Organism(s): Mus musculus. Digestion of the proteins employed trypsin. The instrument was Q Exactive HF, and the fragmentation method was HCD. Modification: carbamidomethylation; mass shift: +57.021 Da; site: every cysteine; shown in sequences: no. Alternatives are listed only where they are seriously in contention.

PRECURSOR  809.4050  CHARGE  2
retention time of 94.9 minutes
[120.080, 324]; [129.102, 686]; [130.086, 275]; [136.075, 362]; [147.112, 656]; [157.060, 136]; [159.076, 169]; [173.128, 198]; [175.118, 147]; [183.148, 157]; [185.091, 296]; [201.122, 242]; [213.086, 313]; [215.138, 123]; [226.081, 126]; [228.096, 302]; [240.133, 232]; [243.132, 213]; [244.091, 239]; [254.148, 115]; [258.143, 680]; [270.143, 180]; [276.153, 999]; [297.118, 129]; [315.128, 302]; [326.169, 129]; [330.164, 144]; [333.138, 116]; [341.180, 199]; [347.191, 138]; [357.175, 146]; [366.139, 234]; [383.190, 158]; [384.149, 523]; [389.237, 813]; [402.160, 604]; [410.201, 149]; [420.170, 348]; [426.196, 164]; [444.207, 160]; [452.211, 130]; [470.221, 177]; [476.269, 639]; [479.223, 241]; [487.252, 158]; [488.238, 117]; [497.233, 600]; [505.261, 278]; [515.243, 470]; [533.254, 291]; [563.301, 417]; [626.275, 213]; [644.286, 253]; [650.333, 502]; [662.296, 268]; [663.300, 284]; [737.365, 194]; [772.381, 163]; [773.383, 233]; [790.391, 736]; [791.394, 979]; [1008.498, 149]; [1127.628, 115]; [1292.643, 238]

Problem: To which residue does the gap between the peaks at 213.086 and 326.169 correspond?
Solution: With a residue mass of 113.084, leucine or isoleucine (L/I) matches the gap of 113.083.

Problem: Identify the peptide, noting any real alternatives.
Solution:
1. DPIGNLNTAFEVAEK | 99%

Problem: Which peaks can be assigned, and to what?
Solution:
276.15  y2
129.10  y1-H2O
258.14  y2-H2O
147.11  y1
497.23  b5
120.08  Imm-F
213.09  b2
185.09  a2
130.09  y1-NH3
479.22  b5-H2O
1292.64  y12
383.19  b4
1008.50  y9
330.16  y3-NH3
347.19  y3
326.17  b3

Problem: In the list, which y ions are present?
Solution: y1, y2, y3, y9 and y12.

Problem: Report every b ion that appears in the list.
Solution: b2, b3, b4 and b5.

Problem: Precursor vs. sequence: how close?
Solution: Taking 809.4096 as the calculated m/z, the error equals -5.7 ppm.